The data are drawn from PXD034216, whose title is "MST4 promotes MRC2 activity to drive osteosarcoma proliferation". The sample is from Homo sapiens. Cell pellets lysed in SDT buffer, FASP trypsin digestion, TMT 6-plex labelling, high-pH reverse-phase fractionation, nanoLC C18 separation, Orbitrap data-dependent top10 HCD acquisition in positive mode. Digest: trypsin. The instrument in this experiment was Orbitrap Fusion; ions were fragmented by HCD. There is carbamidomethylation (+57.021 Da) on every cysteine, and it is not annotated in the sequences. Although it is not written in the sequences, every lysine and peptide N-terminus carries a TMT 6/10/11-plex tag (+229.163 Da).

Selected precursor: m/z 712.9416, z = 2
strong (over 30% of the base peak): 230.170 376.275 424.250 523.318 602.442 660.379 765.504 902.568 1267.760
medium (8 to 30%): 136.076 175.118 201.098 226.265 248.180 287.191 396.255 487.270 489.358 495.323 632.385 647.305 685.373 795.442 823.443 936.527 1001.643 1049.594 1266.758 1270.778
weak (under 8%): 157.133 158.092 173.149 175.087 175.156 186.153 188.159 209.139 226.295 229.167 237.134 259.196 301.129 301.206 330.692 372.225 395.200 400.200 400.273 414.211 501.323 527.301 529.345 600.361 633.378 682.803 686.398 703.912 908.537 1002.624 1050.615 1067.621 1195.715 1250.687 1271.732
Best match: GHVHYLIK, probability 99%
Theoretical neutral mass: 1423.8705 Da
Explained intensity: 68%
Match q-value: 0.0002
Protein's organism: Homo sapiens
Peak identities:
Y immonium 136.076
int. HV-28 209.139
cleaved tag 230.170
int. HV 237.134
a1 259.196
b1 287.191
int. HY 301.129
b4^2 330.692
y1 376.275
a2 396.255
int. VHY 400.200
int. HYL 414.211
b2 424.250
y2 489.358
a3 495.323
y6^2 501.323
b3 523.318
y3 602.442
a4 632.385
b4 660.379
y4 765.504
a5 795.442
b5 823.443
y5 902.568
b6 936.527
y6 1001.643